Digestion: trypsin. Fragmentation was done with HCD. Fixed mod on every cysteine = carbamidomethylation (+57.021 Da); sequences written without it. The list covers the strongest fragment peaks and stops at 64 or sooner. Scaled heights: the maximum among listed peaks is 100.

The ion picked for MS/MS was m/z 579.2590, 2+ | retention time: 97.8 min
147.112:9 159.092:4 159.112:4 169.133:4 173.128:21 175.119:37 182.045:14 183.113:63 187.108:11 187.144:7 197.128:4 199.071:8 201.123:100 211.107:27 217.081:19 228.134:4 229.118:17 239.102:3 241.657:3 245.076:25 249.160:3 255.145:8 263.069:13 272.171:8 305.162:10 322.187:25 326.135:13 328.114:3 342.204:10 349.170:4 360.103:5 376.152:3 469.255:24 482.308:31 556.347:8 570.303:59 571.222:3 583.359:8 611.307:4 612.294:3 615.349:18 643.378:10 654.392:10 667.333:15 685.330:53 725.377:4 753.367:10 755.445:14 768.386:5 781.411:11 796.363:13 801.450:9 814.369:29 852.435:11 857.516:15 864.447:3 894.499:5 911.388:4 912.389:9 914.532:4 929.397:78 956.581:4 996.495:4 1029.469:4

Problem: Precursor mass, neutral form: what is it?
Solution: It is 1156.503 Da, since (m/z − 1.00728) × 2 gives that value.

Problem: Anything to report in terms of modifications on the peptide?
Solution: No, nothing to report.

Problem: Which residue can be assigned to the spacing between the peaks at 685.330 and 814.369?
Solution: The two peaks differ by 129.039; this matches glutamate (E), residue mass 129.043.

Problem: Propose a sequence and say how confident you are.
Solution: EVDEDTFFR, confident, 99%

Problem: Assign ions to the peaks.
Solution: 175.119 (y1+), 199.071 (DT-H2O internal), 201.123 (a2+), 211.107 (b2-H2O+), 217.081 (DT internal), 229.118 (b2+), 245.076 (DE internal), 305.162 (y2-NH3+), 322.187 (y2+), 326.135 (b3-H2O+), 360.103 (DED internal), 469.255 (y3+), 570.303 (y4+), 685.330 (y5+), 796.363 (y6-H2O+), 814.369 (y6+), 911.388 (y7-H2O+), 929.397 (y7+)

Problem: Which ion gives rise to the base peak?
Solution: m/z 201.123: a2+, the first 2 residues (EV), charge 1+, minus CO.

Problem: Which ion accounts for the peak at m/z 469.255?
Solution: The peak at m/z 469.255 is y3+: the last 3 residues (FFR), charge 1+.

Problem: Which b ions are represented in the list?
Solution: b2.

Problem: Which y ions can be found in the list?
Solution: y1, y2, y3, y4, y5, y6 and y7.